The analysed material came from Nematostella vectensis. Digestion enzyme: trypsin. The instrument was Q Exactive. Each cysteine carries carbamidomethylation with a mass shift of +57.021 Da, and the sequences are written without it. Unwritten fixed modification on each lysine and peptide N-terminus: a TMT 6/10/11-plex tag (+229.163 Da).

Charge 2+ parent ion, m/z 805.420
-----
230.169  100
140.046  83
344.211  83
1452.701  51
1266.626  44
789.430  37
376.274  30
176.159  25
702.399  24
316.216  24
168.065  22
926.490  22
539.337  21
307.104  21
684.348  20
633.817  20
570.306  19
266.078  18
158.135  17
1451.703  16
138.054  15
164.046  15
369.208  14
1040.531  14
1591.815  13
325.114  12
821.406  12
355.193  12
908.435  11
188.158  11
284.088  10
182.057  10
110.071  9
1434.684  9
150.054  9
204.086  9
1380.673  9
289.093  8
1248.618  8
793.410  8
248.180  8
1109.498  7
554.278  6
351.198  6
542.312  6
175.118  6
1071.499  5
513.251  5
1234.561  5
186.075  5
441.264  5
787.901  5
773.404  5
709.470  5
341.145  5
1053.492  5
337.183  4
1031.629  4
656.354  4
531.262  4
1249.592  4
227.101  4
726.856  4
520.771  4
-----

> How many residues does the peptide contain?
It has 9 residues.

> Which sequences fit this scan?
NPENHSYYK - 99%

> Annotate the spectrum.
imm H: 110.071
internal PE: 227.101
tag ion: 230.169
a1: 316.216
internal PEN: 341.145
b1: 344.211
y1: 376.274
b2: 441.264
y6++: 520.771
y2: 539.337
a3: 542.312
b3: 570.306
y8++: 633.817
a4: 656.354
b4: 684.348
y3: 702.399
y4: 789.430
a5: 793.410
b5: 821.406
b6: 908.435
y5: 926.490
y6: 1040.531
b7-H2O: 1053.492
b7: 1071.499
b8: 1234.561
y8-H2O: 1248.618
y8-NH3: 1249.592
y8: 1266.626

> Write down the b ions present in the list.
b1, b2, b3, b4, b5, b6, b7 and b8.

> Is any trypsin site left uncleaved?
Zero.

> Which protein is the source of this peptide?
N-alpha-acetyltransferase 15, NatA auxiliary subunit (NEMVEDRAFT_v1g107042, A7S752), residues 255 to 263.

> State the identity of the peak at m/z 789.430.
m/z 789.430 is assigned as y4, that is, the last 4 residues (SYYK), charge 1+.